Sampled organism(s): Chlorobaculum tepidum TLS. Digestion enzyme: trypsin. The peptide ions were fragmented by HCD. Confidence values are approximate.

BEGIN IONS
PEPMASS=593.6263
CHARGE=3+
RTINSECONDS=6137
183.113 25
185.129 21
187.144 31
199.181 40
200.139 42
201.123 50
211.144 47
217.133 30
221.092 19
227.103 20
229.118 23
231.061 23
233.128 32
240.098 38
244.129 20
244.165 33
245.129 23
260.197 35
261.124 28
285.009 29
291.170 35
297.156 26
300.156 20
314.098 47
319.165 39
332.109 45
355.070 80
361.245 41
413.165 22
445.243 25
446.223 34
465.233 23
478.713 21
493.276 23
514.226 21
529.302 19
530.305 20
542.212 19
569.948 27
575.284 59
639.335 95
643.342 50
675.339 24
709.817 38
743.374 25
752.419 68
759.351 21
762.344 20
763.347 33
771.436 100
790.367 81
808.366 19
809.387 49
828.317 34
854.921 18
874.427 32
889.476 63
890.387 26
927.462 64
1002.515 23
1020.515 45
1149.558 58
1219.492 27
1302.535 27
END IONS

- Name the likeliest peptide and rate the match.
  AKDDTVEMHIYDTIK
Estimated confidence: 99%

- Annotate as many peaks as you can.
  260.20: y2; 361.25: y3; 639.34: y5; 752.42: y6; 889.48: y7; 445.24: y7^2; 1020.52: y8; 1149.56: y9; 575.28: y9^2; 675.34: y11^2; 790.37: y13^2; 569.95: y14^3; 200.14: b2; 759.35: b7; 890.39: b8; 514.23: b9^2; 709.82: b12^2; 1002.52: y8-H2O; 183.11: b2-NH3; 297.16: b3-H2O; 413.17: b4-NH3; 808.37: b14-NH3^2; 314.10: int DDT-H2O; 332.11: int DDT